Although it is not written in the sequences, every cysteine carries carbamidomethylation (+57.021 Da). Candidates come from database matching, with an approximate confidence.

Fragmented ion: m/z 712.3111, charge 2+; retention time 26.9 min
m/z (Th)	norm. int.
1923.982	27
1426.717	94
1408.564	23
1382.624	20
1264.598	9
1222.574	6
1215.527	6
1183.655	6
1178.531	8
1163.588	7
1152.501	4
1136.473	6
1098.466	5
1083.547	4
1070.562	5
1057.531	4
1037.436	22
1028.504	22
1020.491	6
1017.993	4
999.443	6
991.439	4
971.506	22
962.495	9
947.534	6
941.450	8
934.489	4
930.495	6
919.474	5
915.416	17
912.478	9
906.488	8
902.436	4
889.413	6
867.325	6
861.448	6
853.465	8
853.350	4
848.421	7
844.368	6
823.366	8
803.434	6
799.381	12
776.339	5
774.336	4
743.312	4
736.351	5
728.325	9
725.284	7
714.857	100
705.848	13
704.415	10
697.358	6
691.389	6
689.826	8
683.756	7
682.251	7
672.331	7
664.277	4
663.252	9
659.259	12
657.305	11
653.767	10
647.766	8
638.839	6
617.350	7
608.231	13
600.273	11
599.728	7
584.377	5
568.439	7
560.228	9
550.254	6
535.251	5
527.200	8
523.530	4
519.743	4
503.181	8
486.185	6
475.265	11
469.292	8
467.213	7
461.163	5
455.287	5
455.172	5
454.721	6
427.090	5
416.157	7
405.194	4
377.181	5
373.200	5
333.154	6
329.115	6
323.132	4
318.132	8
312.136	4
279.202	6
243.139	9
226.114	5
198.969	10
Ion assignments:
mz,ion
608.231,b5-NH3+
799.381,y6+
728.325,y5+
999.443,y8+
Peptide candidates:
* YFNAEAYEFNR (prob. 90%)
Modifications: none | Elemental formula: C66H86N16O20 | Monoisotopic mass: 1422.6204 Da | Error: -9.0 ppm | Organism: Periconia digitata | Precursor neutral mass: 1422.608 Da

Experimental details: The material is from Periconia digitata. Experimental condition: strain: Y3 (CNCM I-4278); material: mycelium. The digesting enzyme was trypsin. Measured on timsTOF Pro.